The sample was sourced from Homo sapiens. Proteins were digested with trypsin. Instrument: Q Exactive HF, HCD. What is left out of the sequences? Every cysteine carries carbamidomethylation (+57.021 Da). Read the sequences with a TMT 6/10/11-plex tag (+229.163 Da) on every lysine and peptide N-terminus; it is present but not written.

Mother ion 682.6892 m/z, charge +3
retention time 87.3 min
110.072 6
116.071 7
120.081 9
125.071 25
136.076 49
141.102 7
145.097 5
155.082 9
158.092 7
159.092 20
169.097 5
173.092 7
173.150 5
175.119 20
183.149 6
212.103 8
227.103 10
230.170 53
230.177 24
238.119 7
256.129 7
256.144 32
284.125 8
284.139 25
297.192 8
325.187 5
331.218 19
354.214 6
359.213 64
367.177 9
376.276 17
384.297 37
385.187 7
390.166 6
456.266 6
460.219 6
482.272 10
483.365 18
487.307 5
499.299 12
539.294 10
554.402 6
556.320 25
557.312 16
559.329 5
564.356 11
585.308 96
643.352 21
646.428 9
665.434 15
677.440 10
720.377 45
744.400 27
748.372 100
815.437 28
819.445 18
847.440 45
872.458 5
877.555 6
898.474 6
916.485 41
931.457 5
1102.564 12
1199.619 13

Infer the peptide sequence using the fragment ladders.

For precursor m/z 682.6892 and charge 3+: neutral mass 2045.046 Da.

The y-ion series, read from the C-terminus, with a start of 19.018 (water plus a proton):
y1 175.119: +156.101 = R
y? 499.299: +324.180 = an unresolved gap
y? 556.320: +57.021 = G
y? 643.352: +87.032 = S
y? 744.400: +101.048 = T
y? 815.437: +71.037 = A
y? 916.485: +101.048 = T
y? 1102.564: +186.079 = W
y? 1199.619: +97.055 = P
Subtract the last y ion from the whole peptide (MH+): 846.43 = an unresolved gap

b series, read from the N-terminus, starting from a proton (1.007):
b1 359.213: +358.206 = E with the terminal +229.16
b2 456.266: +97.053 = P
b3 585.308: +129.042 = E
b4 748.372: +163.064 = Y
b5 847.440: +99.068 = V

That gives EPEYVPWTATSG<gap 324.180>R; these steps do not settle the rest.

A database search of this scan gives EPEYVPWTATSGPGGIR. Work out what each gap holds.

PGGI accounts for the 324.180 gap (calc. 324.180).
The whole peptide comes to 2045.042 Da, against 2045.046 measured.

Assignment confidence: 99%
Explained peaks:
| m/z | ion |
|---|---|
| 136.076 | immonium Y |
| 145.097 | int(TA-CO) |
| 155.082 | int(GP) |
| 158.092 | y1-NH3 |
| 159.092 | immonium W |
| 173.092 | int(TA) |
| 175.119 | y1 |
| 212.103 | int(GPG) |
| 227.103 | int(PE) |
| 230.170 | cleaved tag |
| 256.144 | int(PW-CO) |
| 284.139 | int(PW) |
| 325.187 | int(PGGI) |
| 331.218 | a1 |
| 359.213 | b1 |
| 367.177 | int(PWT-H2O) |
| 385.187 | int(PWT) |
| 390.166 | int(PEY) |
| 456.266 | b2 |
| 460.219 | int(WTAT) |
| 482.272 | y5-NH3 |
| 499.299 | y5 |
| 539.294 | y6-NH3 |
| 556.320 | y6 |
| 557.312 | a3 |
| 585.308 | b3 |
| 643.352 | y7 |
| 720.377 | a4 |
| 744.400 | y8 |
| 748.372 | b4 |
| 815.437 | y9 |
| 819.445 | a5 |
| 847.440 | b5 |
| 898.474 | y10-H2O |
| 916.485 | y10 |
| 1102.564 | y11 |
| 1199.619 | y12 |